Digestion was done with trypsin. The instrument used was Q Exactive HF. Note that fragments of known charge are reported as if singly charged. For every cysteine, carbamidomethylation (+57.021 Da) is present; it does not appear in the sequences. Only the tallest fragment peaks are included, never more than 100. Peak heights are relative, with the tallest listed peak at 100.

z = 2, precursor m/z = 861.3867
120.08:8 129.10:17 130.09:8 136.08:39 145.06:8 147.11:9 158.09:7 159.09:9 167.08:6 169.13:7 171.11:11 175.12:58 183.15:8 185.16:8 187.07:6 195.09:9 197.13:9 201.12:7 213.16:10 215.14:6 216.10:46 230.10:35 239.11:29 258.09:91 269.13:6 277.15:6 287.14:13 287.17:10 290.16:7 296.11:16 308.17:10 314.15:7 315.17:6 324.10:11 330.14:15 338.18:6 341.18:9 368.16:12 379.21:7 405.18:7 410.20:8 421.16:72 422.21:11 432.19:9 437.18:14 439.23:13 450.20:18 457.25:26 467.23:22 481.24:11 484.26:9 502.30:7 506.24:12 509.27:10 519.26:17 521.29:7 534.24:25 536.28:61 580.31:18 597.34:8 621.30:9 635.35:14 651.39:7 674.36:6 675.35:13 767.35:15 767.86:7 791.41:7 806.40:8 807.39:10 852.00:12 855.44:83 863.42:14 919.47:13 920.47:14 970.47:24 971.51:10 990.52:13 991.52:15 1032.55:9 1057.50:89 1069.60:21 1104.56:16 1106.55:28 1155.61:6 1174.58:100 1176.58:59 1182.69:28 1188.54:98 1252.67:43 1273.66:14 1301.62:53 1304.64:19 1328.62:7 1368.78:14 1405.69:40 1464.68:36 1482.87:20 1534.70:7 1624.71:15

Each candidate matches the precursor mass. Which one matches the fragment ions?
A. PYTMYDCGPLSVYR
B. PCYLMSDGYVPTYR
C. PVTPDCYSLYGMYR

Candidate B, PCYLMSDGYVPTYR.

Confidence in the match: very strong, 99%
Annotated peaks:
  175.12 y1
  338.18 y2
  439.23 y3
  536.28 y4
  635.35 y5
  855.44 y7
  970.47 y8
  1057.50 y9
  1188.54 y10
  1301.62 y11
  1464.68 y12
  1624.71 y13
  258.09 b2
  421.16 b3
  534.24 b4
  158.09 y1-NH3
  422.21 y3-NH3
  519.26 y4-NH3
  230.10 a2
  506.24 a4
  169.13 VP-CO internal
  197.13 VP internal
  277.15 YL internal
  324.10 CY internal
  437.18 CYL internal
  136.08 immonium Y